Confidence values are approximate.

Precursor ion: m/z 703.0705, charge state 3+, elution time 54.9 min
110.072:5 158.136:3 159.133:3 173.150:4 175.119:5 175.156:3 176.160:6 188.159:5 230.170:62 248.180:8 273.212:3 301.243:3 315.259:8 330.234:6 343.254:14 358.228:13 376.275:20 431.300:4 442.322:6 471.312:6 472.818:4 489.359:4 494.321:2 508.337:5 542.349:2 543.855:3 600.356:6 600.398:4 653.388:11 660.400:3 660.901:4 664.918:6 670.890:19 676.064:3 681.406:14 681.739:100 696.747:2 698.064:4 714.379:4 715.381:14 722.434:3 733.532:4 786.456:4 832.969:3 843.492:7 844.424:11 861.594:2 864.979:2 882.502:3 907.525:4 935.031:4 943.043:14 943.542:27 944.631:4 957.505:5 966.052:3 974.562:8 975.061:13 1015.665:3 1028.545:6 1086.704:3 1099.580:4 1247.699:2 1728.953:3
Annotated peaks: cleaved tag at 230.170 | a1 at 330.234 | b1 at 358.228 | y1 at 376.275 | y3++ at 431.300 | b2 at 471.312 | b3 at 600.356 | parent-CH4SO+++ at 681.739 | b4 at 715.381 | y2 at 733.532 | b5 at 844.424 | y3 at 861.594 | y4-CH4SO at 944.631 | b6 at 957.505 | y5-CH4SO at 1015.665 | b7 at 1028.545 | y6-CH4SO at 1086.704 | b8 at 1099.580
Top hit: [TMT6plex]-QLEDELAAM[Oxidation]QK[TMT6plex]K[TMT6plex]
Probability: 0.99
PTMs: a TMT 6/10/11-plex tag on the N-terminus, oxidation on M9, a TMT 6/10/11-plex tag on K11 and a TMT 6/10/11-plex tag on K12
Molecular formula: C83[13C]12H162N19[15N]3O28S
Calculated mass: 2106.1963 Da
Error: -3.2 ppm
Intensity explained: 51%
Backbone bonds with an ion: 11 of 11
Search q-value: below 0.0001
Source protein: Nucleoporin 210 like (TPM3, A0A5F5PGV6)
Order taken from the database: none

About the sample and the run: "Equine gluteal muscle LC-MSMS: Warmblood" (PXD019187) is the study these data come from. Sample source (organism): Equus caballus. Recorded for this sample: strain: Warmblood; material: gluteus medius muscle; mixed groups: myofibrillar myopathy and control horses in one TMT10 set; extract: RIPA buffer protein extract, tryptic peptides. The digesting enzyme was trypsin. Instrument | Q Exactive HF.